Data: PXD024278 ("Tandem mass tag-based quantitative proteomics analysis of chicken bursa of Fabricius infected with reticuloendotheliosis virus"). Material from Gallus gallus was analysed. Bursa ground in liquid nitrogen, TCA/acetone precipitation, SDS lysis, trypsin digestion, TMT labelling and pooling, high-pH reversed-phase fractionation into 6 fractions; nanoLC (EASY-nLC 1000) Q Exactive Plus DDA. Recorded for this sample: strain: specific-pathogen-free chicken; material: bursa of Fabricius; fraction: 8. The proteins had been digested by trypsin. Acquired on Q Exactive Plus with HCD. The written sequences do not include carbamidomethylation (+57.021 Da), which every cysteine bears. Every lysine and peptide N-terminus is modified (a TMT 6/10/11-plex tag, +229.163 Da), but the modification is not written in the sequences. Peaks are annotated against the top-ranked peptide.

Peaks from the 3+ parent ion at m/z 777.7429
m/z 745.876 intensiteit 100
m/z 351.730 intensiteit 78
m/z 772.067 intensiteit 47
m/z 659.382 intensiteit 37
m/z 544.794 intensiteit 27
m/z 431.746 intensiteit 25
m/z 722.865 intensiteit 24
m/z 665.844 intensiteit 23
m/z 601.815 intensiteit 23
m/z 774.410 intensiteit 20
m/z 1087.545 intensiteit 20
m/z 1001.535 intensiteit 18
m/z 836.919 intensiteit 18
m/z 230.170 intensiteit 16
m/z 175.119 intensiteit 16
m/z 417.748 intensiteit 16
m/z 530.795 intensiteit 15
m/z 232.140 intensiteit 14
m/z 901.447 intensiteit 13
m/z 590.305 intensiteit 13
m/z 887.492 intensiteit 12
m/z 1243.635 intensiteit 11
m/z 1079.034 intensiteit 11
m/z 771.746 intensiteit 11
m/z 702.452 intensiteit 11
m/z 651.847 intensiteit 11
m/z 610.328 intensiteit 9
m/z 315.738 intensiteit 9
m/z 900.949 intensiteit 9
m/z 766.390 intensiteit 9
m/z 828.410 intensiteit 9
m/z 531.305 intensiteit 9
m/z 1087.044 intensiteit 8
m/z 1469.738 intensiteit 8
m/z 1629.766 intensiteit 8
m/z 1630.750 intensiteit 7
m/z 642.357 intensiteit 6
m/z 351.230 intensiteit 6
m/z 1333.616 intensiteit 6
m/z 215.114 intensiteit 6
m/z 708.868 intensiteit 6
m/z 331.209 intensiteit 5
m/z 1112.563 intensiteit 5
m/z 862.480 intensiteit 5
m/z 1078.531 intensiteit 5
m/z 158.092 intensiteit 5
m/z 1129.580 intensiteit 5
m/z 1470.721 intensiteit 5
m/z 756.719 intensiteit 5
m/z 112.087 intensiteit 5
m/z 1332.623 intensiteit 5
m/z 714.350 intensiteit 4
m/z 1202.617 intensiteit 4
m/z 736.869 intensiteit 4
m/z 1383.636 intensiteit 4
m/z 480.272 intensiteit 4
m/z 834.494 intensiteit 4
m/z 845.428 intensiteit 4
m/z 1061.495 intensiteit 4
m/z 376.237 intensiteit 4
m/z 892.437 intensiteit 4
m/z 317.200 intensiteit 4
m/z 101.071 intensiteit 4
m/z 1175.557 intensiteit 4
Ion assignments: 175.119 = y1 +R | 232.140 = y2 +G | 331.209 = y3 +V | 659.382 = y6 +QVT | 774.410 = y7 +D | 887.492 = y8 +L | 1001.535 = y9 +N | 1243.635 = y11 +NQ | 1469.738 = y13 +PE | 1629.766 = y14 +C | 702.452 = b2 +KD | 351.730 = b2++ | 862.480 = b3 +C | 431.746 = b3++ | 480.272 = b4++ +P | 544.794 = b5++ +E | 1202.617 = b6 +N | 601.815 = b6++ | 665.844 = b7++ +Q | 722.865 = b8++ +N | 836.919 = b10++ +LD | 900.949 = b11++ +Q | 158.092 = y1-NH3 | 215.114 = y2-NH3 | 642.357 = y6-NH3 | 1112.563 = y10-NH3 | 714.350 = b8-NH3++ | 828.410 = b10-NH3++ | 892.437 = b11-NH3++ | 834.494 = a3 | 772.067 = parent-NH3+++ | 101.071 = imm(Q) | 112.087 = imm(R-NH3) | 230.170 = cleaved tag | 901.447 = b11++ iso1
Candidate: KDCPENQNLDQVTVGR
Estimated probability: 99%
Modified residues: only the fixed ones
Molecular formula: C91[13C]8H165N27[15N]2O33S
Monoisotopic mass: 2330.2054 Da
Precursor mass error: +0.6 ppm
Matched intensity: 63%
Bond coverage: 13 of 15
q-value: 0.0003
Organism: Gallus gallus
Neutral mass: 2330.207 Da
Residues whose order the peaks leave open: K1-D2, V12-T13